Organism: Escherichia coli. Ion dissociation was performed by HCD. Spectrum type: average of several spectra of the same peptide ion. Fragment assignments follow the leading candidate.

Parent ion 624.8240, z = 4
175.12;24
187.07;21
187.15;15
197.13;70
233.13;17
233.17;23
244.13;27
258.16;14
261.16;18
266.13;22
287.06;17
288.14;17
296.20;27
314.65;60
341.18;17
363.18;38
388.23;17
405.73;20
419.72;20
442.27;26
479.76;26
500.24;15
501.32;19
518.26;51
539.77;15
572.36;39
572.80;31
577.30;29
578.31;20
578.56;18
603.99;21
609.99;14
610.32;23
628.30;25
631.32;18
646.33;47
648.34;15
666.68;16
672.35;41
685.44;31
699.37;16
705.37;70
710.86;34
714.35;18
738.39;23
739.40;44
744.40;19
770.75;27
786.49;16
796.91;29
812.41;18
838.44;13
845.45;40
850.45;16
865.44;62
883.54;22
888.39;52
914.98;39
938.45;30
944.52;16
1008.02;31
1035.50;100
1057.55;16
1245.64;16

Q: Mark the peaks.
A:
ion	m/z
y18+++	705.37
y15++	865.44
y13++	739.40
y17+++	672.35
y16++	914.98
y5+	572.36
y17++	1008.02
y6+	685.44
y14++	796.91
y15+++	577.30
int(PVV)	296.20
y20+++	770.75
y8++	442.27
y1+	175.12
y16+++	610.32
y19+++	738.39
y8+	883.54
b2+	187.07
y20++++	578.31
y4+	501.32
y20++++ 13C	578.56
y3+	388.23
y18++	1057.55
y7+	786.49

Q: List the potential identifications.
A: DAPVVWVHDGERDHPTIALVNR
Conf.: 0.99